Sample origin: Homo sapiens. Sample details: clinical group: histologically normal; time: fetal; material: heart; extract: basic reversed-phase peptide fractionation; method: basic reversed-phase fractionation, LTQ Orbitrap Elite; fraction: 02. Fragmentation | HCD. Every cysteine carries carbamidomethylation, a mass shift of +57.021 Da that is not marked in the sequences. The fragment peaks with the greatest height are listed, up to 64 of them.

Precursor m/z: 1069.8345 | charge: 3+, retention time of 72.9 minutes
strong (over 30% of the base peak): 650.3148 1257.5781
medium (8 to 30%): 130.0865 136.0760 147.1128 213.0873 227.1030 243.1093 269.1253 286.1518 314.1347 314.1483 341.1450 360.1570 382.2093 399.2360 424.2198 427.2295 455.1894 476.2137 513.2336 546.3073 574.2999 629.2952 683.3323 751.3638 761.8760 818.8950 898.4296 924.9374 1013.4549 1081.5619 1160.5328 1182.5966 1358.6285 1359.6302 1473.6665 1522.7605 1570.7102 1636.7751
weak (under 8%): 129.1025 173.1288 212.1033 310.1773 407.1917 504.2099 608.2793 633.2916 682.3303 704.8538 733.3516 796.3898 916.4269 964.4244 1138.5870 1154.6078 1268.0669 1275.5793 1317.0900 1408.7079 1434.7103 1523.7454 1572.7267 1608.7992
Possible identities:
#1 GAGGALFVHRDTPENNPDTPFDFTPENYK at M+1	90%
PTMs: none
Intensity explained: 85%
Backbone bonds with an ion: 21 of 28
Protein: NADH dehydrogenase [ubiquinone] flavoprotein 2, mitochondrial (NDUFV2, P19404)
Location: 33-61
Taxon: Homo sapiens
Neutral mass: 3206.482 Da (M+1 peak)
Peak assignments:
- y1-H2O, 129.1025
- y1-NH3, 130.0865
- Imm-Y, 136.0760
- y1, 147.1128
- internal NP, 212.1033
- internal PD, 213.0873
- internal PE, 227.1030
- b4, 243.1093
- a5, 286.1518
- y2, 310.1773
- internal DTP, 314.1347
- b5, 314.1483
- internal PEN, 341.1450
- internal PFD, 360.1570
- a6, 399.2360
- y3-NH3, 407.1917
- y3, 424.2198
- b6, 427.2295
- internal PENN, 455.1894
- internal PENY, 504.2099
- a7, 546.3073
- b7, 574.2999
- y10²⁺, 629.2952
- y5-NH3, 633.2916
- y5, 650.3148
- b14²⁺, 704.8538
- y6-H2O, 733.3516
- y6, 751.3638
- b15²⁺, 761.8760
- b16²⁺, 818.8950
- y7, 898.4296
- b18-NH3²⁺, 916.4269
- b18²⁺, 924.9374
- y16²⁺, 964.4244
- y8, 1013.4549
- b11, 1081.5619
- a12, 1154.6078
- y9, 1160.5328
- b12, 1182.5966
- y10, 1257.5781
- y22²⁺, 1317.0900
- y11, 1358.6285
- y11+i, 1359.6302
- b14, 1408.7079
- y12, 1473.6665
- b15, 1522.7605
- y13, 1570.7102
- a16, 1608.7992
- b16, 1636.7751